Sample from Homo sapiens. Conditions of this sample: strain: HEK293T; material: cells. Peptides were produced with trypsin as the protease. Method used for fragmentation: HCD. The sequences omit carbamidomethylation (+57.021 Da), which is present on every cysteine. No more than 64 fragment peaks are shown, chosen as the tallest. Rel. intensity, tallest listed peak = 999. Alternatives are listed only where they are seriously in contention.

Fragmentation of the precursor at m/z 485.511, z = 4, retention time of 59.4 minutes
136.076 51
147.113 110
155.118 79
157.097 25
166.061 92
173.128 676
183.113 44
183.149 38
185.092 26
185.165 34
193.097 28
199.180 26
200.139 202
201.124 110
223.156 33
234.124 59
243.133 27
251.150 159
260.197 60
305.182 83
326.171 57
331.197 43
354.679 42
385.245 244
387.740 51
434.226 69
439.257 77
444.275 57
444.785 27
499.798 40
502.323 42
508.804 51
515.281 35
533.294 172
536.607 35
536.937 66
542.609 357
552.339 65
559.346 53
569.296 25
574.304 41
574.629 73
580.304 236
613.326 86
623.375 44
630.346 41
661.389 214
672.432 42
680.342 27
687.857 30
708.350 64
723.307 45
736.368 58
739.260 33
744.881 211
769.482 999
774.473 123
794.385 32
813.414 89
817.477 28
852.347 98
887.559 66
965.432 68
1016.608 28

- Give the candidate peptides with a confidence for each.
  - TVIHNDNEELIKVEGTK [0.99]

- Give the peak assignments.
  173.128 [a2] | 542.609 [y14+++] | 580.304 [y15+++] | 661.389 [y6] | 744.881 [y13++] | 533.294 [y5] | 251.150 [IH internal] | 774.473 [y7] | 201.124 [b2] | 147.113 [y1] | 813.414 [y14++] | 613.326 [y16+++] | 305.182 [y3] | 434.226 [y4] | 887.559 [y8] | 736.368 [y13-NH3++] | 508.804 [y9++] | 387.740 [y7++] | 183.113 [b2-H2O] | 331.197 [y6++] | 630.346 [y11++] | 499.798 [y9-H2O++] | 515.281 [y5-H2O] | 223.156 [IH-CO internal] | 794.385 [b7] | 687.857 [y12++] | 1016.608 [y9] | 243.133 [EL internal] | 680.342 [b6]

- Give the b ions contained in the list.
  b2, b6 and b7.

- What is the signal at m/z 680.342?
  For m/z 680.342, the assignment is b6: the first 6 residues (TVIHND), charge 1+.

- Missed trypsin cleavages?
  1, on the C-terminal side of K12.

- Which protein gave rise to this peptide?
  Transcription initiation factor TFIID subunit 1-like (TAF1L, Q8IZX4), residues 1325 to 1341 (other genes whose proteins hold it: 1).